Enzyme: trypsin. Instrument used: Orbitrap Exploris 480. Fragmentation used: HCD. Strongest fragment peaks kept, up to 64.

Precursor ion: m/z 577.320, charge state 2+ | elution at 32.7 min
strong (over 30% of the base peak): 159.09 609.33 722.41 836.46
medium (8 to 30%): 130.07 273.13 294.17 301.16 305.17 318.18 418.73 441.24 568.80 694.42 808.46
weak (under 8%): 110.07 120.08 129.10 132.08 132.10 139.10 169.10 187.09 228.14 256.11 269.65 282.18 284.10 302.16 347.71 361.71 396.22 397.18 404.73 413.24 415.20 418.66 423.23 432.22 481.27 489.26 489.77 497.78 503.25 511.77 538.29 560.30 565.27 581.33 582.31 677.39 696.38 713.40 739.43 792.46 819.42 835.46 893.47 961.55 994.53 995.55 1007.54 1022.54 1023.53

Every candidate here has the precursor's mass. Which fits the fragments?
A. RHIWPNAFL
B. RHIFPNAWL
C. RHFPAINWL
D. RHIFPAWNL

It is C, RHFPAINWL. The b and y ion matches total 4 for A, 8 for B, 16 for C and 8 for D.

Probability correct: 99%
Fragment annotation:
imm(H): 110.07
imm(F): 120.08
y1+: 132.10
imm(W): 159.09
internal-PA: 169.10
internal-IN: 228.14
b4++: 269.65
internal-PAI: 282.18
b2+: 294.17
b5++: 305.17
y2+: 318.18
b6++: 361.71
internal-PAIN: 396.22
a3+: 413.24
y3-NH3+: 415.20
b7++: 418.73
b3-H2O+: 423.23
y3+: 432.22
b3+: 441.24
b8-NH3++: 503.25
b8++: 511.77
b4+: 538.29
prec-NH3++: 568.80
a5+: 581.33
b5+: 609.33
a6+: 694.42
y6-NH3+: 696.38
y6+: 713.40
b6+: 722.41
a7+: 808.46
b7-NH3+: 819.42
b7+: 836.46
b8+: 1022.54